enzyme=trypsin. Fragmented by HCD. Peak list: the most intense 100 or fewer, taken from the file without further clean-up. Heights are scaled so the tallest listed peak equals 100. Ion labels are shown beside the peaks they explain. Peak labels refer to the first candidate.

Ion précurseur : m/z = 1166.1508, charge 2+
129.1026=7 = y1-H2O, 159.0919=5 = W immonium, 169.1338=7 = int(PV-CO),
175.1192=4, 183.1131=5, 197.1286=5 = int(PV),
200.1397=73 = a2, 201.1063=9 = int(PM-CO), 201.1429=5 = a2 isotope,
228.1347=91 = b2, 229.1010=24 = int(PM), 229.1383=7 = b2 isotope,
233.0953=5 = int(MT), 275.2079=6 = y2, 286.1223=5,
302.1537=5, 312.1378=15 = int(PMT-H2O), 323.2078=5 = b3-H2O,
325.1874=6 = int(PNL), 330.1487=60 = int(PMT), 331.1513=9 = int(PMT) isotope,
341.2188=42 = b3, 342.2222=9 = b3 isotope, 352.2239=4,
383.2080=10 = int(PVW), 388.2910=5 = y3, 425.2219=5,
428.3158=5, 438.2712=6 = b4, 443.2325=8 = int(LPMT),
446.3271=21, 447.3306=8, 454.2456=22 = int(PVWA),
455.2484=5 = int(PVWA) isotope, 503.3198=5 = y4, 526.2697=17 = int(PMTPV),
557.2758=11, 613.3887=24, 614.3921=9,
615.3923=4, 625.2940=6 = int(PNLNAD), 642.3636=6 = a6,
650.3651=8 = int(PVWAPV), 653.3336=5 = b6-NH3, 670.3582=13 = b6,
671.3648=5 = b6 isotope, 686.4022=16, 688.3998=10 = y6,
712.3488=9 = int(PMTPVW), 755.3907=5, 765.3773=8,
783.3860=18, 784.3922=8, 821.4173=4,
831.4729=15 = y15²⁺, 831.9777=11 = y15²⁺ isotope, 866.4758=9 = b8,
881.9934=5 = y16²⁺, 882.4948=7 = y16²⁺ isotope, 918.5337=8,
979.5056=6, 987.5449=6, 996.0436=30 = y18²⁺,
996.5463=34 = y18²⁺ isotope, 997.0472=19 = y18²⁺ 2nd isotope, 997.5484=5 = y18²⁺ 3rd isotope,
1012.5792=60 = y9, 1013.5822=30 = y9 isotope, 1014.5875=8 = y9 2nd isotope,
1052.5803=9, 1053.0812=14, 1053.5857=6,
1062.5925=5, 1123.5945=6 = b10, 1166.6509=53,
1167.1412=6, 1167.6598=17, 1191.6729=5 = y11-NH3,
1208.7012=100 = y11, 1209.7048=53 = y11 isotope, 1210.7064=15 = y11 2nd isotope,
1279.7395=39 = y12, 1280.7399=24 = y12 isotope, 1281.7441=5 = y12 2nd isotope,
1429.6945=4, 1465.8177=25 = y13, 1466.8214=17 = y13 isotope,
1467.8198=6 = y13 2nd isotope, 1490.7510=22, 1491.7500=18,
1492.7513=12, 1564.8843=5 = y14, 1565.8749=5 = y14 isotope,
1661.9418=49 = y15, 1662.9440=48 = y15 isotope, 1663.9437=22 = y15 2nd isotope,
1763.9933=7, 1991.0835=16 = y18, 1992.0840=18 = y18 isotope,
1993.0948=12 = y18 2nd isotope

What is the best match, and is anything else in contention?
NILPMTPVWAPVPNLNADLKK, probability 0.99

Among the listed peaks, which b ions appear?
b2, b3, b4, b6, b8 and b10.

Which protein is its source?
Protein transport protein Sec24B (SEC24B, O95487), residues 532 to 552.

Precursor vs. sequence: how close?
The m/z calculates to 1166.1483, so the error is +2.1 ppm.